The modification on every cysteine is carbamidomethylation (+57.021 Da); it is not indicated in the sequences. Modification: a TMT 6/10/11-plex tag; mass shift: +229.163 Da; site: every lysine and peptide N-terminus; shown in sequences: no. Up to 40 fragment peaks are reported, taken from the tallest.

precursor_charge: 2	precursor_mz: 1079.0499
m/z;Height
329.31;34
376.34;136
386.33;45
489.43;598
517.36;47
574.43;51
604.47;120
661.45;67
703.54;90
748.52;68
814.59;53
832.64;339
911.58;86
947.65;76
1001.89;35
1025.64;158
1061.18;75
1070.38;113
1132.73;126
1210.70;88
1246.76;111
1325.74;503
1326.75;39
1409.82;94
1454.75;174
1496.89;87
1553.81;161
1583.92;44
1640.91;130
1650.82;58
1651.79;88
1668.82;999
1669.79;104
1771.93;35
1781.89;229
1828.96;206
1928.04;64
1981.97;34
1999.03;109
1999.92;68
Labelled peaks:
* 376.34 = y1 +K
* 604.47 = y3 +DI
* 703.54 = y4 +V
* 832.64 = y5 +E
* 947.65 = y6 +D
* 1132.73 = y8 +GQ
* 1246.76 = y9 +N
* 1409.82 = y10 +Y
* 1496.89 = y11 +S
* 1583.92 = y12 +S
* 1640.91 = y13 +G
* 1771.93 = y14 +M
* 1828.96 = y15 +G
* 329.31 = b1 +V
* 386.33 = b2 +G
* 517.36 = b3 +M
* 574.43 = b4 +G
* 661.45 = b5 +S
* 748.52 = b6 +S
* 911.58 = b7 +Y
* 1025.64 = b8 +N
* 1210.70 = b10 +GQ
* 1325.74 = b11 +D
* 1454.75 = b12 +E
* 1553.81 = b13 +V
* 1668.82 = b14 +D
* 1781.89 = b15 +I
* 814.59 = y5-H2O
* 1650.82 = b14-H2O
* 1651.79 = b14-NH3
* 489.43 = y2 or a3
* 1070.38 = prec-H2O++
* 1326.75 = b11 isotope
* 1669.79 = b14 isotope
Call: VGMGSSYNGQDEVDIK
Assignment confidence: near certain, 99%
Mods: only the fixed ones | Mass error: +1.3 ppm | Intensity explained: 93% | Cleavages seen: 14 of 15 | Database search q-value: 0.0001 | Protein match: Alpha-ketoglutarate-dependent dioxygenase FTO (FTO, Q9C0B1) | Residues: 179-194 | Species: Homo sapiens | Stretches of unproven order: G9-Q10

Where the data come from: The sample is from Homo sapiens. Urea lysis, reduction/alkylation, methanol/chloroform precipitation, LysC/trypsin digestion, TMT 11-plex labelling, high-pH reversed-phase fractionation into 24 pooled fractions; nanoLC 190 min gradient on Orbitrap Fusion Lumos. Recorded for this sample: run type: fraction series; strain: Jurkat; material: cells; health: T-cell acute lymphoblastic leukemia cell line; time: 4 hours; tmt channels: vehicle (DMSO) x3, ALV1 1 µM, ALV2 1 µM; fraction: 17. Cleavage enzyme: trypsin. The instrument was Orbitrap Fusion Lumos, and the fragmentation method was CID. Low-resolution MS/MS; allow 0.5 m/z on fragment masses.